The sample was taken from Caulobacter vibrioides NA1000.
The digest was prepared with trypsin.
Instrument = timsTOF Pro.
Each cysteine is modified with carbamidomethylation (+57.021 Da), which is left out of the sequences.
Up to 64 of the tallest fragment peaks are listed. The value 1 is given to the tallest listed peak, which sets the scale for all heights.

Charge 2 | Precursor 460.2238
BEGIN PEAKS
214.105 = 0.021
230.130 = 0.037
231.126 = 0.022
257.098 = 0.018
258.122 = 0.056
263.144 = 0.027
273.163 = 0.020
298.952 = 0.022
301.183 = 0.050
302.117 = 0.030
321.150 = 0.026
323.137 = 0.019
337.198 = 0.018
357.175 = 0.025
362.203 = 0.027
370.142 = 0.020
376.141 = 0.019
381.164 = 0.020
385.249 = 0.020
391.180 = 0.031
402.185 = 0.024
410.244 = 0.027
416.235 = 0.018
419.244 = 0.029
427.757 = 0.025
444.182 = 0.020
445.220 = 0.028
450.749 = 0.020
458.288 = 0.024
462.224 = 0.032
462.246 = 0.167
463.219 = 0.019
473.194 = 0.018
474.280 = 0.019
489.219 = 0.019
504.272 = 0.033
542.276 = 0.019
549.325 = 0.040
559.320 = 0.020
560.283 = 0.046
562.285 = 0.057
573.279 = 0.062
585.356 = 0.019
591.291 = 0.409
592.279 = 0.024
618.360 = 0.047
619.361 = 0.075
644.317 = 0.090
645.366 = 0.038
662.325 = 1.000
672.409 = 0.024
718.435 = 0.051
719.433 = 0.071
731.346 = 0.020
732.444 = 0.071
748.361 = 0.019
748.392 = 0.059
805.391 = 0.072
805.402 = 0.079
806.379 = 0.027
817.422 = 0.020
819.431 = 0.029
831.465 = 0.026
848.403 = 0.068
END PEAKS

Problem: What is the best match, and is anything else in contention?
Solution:
1. AWAETWR [confident, 98%]

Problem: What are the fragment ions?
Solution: [(462.246, "y3"), (591.291, "y4"), (662.325, "y5"), (848.403, "y6"), (258.122, "b2"), (445.220, "y3-NH3"), (573.279, "y4-H2O"), (644.317, "y5-H2O"), (230.130, "a2")]

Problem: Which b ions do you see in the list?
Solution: b2.

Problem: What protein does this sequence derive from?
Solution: O-antigen acetylase (CCNA_00353, A0A0H3C538), residues 349 to 355.

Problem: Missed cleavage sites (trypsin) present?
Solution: The peptide contains none.

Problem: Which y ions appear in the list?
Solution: y3, y4, y5 and y6.